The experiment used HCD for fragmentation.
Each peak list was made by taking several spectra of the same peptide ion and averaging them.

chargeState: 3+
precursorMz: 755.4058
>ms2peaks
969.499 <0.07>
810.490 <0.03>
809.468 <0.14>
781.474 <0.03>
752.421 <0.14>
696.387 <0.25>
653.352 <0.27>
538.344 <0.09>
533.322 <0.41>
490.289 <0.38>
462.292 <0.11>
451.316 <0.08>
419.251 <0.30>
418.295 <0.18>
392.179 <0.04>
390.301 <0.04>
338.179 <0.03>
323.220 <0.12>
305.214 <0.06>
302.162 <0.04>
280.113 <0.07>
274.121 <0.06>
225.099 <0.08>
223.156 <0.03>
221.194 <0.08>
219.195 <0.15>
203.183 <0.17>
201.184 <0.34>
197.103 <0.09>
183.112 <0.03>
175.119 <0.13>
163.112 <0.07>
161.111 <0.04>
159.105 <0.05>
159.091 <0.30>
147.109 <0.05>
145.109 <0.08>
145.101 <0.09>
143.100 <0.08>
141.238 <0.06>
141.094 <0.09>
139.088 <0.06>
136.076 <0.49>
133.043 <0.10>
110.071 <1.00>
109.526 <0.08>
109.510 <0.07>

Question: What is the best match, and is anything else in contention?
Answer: (+304.21)-IDYLC(+57.02)SHLC(+57.02)FLSK(+304.21) (99%)

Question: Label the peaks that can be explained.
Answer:
immonium H: 110.07
immonium C(cam): 133.04
immonium Y: 136.08
internal SH-CO: 197.10
internal SH: 225.10
internal LC(+57.02): 274.12
whole tag: 305.21
internal SHL: 338.18
a1: 390.30
internal DYL: 392.18
b1: 418.30
y1: 451.32
b2: 533.32
y2: 538.34
b3: 696.39
y4-NH3: 781.47
b4: 809.47
b5: 969.50

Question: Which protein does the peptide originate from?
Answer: Myrosinase 1 (TGG1, P37702), residues 441 to 453.

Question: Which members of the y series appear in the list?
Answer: y1 and y2.